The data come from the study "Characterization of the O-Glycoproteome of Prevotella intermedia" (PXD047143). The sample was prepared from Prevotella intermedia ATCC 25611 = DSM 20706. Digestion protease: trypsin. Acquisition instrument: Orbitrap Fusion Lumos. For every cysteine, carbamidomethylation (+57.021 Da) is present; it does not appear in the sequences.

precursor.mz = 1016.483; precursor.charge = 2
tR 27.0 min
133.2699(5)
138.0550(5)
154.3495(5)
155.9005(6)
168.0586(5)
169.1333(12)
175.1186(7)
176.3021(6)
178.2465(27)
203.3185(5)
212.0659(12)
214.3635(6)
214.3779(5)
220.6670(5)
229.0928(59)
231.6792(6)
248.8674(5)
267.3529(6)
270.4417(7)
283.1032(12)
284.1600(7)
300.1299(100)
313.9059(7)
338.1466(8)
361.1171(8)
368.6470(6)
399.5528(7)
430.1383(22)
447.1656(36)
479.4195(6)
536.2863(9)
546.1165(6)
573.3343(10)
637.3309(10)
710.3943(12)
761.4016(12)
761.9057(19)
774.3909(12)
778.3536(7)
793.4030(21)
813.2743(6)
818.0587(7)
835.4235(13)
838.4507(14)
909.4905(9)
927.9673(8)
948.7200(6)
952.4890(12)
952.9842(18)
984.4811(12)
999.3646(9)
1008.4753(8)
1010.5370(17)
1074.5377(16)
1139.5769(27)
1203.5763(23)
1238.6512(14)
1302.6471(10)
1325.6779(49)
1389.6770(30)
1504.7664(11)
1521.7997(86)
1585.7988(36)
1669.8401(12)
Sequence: NNAM[+15.9949]PVSVETAQHTTIM[+15.9949]R
Certainty: 99%
Elemental formula: C82H138N26O30S2; Share of listed intensity explained: 72%; Bond coverage: 11 of 17; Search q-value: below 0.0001; Measured neutral mass: 2030.951 Da
Ions assigned:
b3	300.13
y14-CH4SO	1521.80
b2	229.09
y12-CH4SO	1325.68
y14	1585.80
b4	447.17
y12	1389.68
y10-CH4SO	1139.58
y10	1203.58
b4-NH3	430.14
y14++	793.40
y14-CH4SO++ iso1	761.91
y9-CH4SO	1010.54
y9	1074.54
y11-CH4SO	1238.65
y7-CH4SO	838.45
b3-NH3	283.10
p-CH4SO++	984.48
y6	774.39
y6-CH4SO	710.39
b2-NH3	212.07
y14-CH4SO++	761.40
y5	637.33
y5-CH4SO	573.33
y11	1302.65
y4	536.29
y8-CH4SO	909.49
internal PVS	284.16
y1	175.12